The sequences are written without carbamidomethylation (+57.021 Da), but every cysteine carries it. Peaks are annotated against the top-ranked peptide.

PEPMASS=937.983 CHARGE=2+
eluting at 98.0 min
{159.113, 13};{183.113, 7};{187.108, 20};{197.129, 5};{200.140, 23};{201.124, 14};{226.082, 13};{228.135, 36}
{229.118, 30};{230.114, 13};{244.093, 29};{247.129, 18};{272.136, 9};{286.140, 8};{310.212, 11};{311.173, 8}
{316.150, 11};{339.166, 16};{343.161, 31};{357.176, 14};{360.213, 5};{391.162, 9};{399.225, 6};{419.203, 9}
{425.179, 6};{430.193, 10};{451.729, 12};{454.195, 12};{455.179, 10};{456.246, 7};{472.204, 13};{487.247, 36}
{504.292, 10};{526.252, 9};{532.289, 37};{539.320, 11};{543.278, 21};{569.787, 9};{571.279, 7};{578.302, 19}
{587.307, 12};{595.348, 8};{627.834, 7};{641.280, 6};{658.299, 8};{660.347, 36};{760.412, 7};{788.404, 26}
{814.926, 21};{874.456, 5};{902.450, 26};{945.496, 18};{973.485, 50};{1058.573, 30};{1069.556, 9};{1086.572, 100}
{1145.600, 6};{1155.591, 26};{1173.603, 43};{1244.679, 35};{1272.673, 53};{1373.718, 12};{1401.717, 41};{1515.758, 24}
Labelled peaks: 247.129 y2 +DI; 360.213 y3 +L; 272.136 b2 +RD; 419.203 b3 +F; 532.289 b4 +I; 660.347 b5 +Q; 788.404 b6 +Q; 902.450 b7 +N; 973.485 b8 +A; 487.247 b8++; 1086.572 b9 +L; 1173.603 b10 +S; 587.307 b10++; 1272.673 b11 +V; 1401.717 b12 +E; 1515.758 b13 +N; 814.926 b14++ +L; 229.118 y2-H2O; 456.246 y4-H2O; 1155.591 b10-H2O; 578.302 b10-H2O++; 627.834 b11-H2O++; 504.292 a4; 760.412 a6; 874.456 a7; 945.496 a8; 1058.573 a9; 1244.679 a11; 1373.718 a12; 159.113 internal-SV-CO; 183.113 internal-LS-H2O; 187.108 internal-SV; 200.140 internal-NL-CO; 201.124 internal-LS; 226.082 internal-EN-H2O; 228.135 internal-NL; 244.093 internal-EN; 316.150 internal-SVE; 339.166 internal-ENL-H2O; 343.161 internal-VEN; 357.176 internal-ENL; 430.193 internal-SVEN; 472.204 internal-ENLD
What it could be:
1. RDFIQQNALSVENLDI - very high, 99%
Monoisotopic mass: 1873.9534 Da
Bonds covered: 13 of 15
Source protein: DNA gyrase subunit B (gyrB, A1AZ36)
Location: 797-812
Precursor neutral mass: 1873.951 Da

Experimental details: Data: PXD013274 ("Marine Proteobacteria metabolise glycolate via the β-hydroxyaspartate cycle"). The sample comes from Paracoccus denitrificans PD1222. Recorded for this sample: strain: PD1222; material: cells; time: mid-exponential phase; extract: SDS lysate, tryptic peptides (SP3). The proteins underwent trypsin digestion. Spectra were acquired on Q Exactive.